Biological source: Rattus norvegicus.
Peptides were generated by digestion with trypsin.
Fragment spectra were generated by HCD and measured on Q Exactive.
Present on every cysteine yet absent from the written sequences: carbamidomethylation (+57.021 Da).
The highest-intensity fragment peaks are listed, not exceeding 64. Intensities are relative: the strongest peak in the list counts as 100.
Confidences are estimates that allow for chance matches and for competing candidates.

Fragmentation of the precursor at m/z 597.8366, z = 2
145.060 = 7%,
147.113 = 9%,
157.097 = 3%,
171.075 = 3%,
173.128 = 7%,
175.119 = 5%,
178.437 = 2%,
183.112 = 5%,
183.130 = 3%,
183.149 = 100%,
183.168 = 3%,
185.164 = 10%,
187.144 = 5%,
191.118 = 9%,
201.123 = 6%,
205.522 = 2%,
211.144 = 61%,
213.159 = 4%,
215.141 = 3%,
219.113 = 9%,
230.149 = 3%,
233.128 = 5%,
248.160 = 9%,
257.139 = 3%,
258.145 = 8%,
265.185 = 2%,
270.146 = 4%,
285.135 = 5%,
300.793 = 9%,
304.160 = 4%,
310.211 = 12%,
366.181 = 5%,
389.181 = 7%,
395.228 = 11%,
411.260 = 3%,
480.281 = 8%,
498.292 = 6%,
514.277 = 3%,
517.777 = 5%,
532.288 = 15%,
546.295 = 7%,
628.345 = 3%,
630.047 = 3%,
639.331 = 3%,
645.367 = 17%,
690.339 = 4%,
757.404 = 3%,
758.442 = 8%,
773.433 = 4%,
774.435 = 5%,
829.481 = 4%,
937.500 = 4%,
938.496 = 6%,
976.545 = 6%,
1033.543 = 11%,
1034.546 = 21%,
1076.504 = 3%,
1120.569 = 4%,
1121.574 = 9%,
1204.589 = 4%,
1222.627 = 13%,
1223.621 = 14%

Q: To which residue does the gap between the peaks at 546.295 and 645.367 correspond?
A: A difference of 99.072 is observed; it matches valine (V), residue mass 99.068.

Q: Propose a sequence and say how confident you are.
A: {"AFFALVTNGVR": 0.99}

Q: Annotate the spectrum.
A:
| m/z | ion |
|---|---|
| 175.12 | y1 |
| 191.12 | a2 |
| 219.11 | b2 |
| 366.18 | b3 |
| 532.29 | b5-H2O |
| 546.30 | y5 |
| 628.35 | y6-NH3 |
| 645.37 | y6 |
| 758.44 | y7 |
| 829.48 | y8 |
| 976.55 | y9 |
Looks chimeric with: SGIPIVTSPYQIHFTK [z=3] - b2 145.06, y1 147.11, y2 248.16, b3 258.15, y3 395.23, y8 1033.54, y9 1120.57